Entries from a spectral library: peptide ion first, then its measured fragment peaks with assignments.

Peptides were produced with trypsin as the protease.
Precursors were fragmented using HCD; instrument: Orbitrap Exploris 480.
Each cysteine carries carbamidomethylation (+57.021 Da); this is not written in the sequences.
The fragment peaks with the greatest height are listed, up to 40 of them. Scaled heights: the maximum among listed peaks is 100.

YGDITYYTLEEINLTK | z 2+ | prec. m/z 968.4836
120.0807,25
129.1022,50 "y1-H2O"
130.0860,13 "y1-NH3"
136.0758,100 "immonium Y"
147.1132,25 "y1"
159.0916,23
175.1188,13
185.1648,24
197.1284,14 "internal-IT-H2O"
201.1228,21
213.1599,23
215.1394,19 "internal-IT"
228.1343,15 "internal-IN"
228.9748,23
234.1453,13
237.1221,13 "internal-TY-CO"
265.1178,15 "internal-TY"
336.1190,87 "b3"
413.2134,16
421.2092,17
475.2894,22 "y4"
588.3745,13 "y5"
706.3146,22
806.4498,13
807.4470,15
846.4570,15 "y7"
869.9122,23
937.0111,16
940.5590,13
949.4988,18
950.4958,31
951.4922,32
959.5402,19 "y8"
959.9832,17
1021.5411,13
1060.5892,26 "y9"
1223.6450,34 "y10"
1253.5995,17
1386.7178,20 "y11"
1487.7676,22 "y12"
Match probability: 0.99